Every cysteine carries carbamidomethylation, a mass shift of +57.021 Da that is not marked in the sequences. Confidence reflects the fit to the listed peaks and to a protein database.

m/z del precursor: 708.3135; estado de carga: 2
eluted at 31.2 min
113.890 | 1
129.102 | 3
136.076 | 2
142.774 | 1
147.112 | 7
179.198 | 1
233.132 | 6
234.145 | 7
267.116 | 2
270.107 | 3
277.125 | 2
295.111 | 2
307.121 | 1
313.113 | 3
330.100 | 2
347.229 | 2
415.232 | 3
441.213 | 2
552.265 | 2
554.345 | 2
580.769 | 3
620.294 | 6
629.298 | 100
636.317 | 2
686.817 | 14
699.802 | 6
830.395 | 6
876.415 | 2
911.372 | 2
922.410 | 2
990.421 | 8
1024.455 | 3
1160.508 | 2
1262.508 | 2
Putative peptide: [Carbamyl]-DPGLCGHSSDISK 99%
Mods: carbamylation on the N-terminus
Elemental formula: C56H90N18O23S
Calculated mass: 1414.6147 Da
Error: -1.6 ppm
Cleavages seen: 9 of 12
From protein: Filaggrin (FLG, P20930)
Location: 4035-4047
Taxon: Homo sapiens
Stretches of unproven order: G6-H7, S8-D10
Identified fragments: 147.112 (y1), 234.145 (y2), 347.229 (y3), 636.317 (y6), 830.395 (y8), 990.421 (y9), 552.265 (y10^2+), 580.769 (y11^2+), 629.298 (y12^2+), 313.113 (b3), 129.102 (y1-H2O), 620.294 (y12-H2O^2+), 699.802 (parent-NH3^2+)

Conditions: The sample under study is from Homo sapiens. Experimental condition: strain: U2OS; extract: His10-SUMO-2 conjugate purification (denaturing). enzyme=trypsin. The experiment used HCD for fragmentation.